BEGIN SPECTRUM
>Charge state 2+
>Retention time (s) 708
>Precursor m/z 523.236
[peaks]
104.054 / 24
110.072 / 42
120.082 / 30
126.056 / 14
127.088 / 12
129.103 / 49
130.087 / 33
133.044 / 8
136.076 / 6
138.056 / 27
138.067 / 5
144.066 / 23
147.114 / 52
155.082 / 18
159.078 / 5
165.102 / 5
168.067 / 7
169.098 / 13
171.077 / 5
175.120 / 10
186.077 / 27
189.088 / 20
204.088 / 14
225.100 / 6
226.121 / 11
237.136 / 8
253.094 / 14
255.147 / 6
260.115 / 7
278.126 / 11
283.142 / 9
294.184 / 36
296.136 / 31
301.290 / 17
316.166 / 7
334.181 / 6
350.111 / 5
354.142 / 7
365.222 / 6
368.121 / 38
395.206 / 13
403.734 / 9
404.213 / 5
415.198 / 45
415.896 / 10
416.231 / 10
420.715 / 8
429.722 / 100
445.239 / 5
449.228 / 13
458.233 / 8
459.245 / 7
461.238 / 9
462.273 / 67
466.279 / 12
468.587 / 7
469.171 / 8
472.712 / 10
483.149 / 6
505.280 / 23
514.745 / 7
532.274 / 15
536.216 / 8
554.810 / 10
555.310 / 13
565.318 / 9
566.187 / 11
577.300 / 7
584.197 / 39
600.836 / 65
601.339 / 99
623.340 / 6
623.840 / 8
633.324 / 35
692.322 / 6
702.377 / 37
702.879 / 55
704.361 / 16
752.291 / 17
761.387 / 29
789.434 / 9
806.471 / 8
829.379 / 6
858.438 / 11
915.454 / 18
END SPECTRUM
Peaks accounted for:
y1+ +K 147.114
y2+ +F 294.184
y3+ +A 365.222
y4+ +P 462.273
y5+ +D 577.300
y6+ +D 692.322
y7+ +H 829.379
y7++ 415.198
y8++ +D 472.712
b3+ +TDH 354.142
b4+ +D 469.171
b5+ +D 584.197
b7+ +PA 752.291
y1-H2O+ 129.103
y1-NH3+ 130.087
b5-H2O+ 566.187
a2+ 189.088
int(PAF) 316.166
int(DHD) 368.121
int(DHDD) 483.149
imm H 110.072
imm F 120.082
Proposed sequence: TDHDDPAFK
Posterior probability: 99%
Alternatives: none found
Monoisotopic mass: 1044.4512 Da | Matched intensity: 34% | Backbone bonds with an ion: 8 of 8 | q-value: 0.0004 | Protein match: Cartilage intermediate layer protein 2 (CILP2, Q8IUL8) | Protein positions: 847-855 | Organism: Homo sapiens

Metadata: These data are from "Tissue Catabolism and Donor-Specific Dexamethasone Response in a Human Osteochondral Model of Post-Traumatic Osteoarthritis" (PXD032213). This one is from Homo sapiens. Conditions of this sample: material: explant culture medium; clinical group: normal (Collins grade 0-1); treatment: mechanical injury + TNF-alpha/IL-6/sIL-6R; dose: 60% strain impact; 25 ng/mL TNF-alpha + 50 ng/mL IL-6 + 250 ng/mL sIL-6R; time: pooled medium days 3-21; medium: low-glucose phenol red-free DMEM. The proteins were cleaved with trypsin. How were the spectra acquired? On Q Exactive HF-X, using HCD.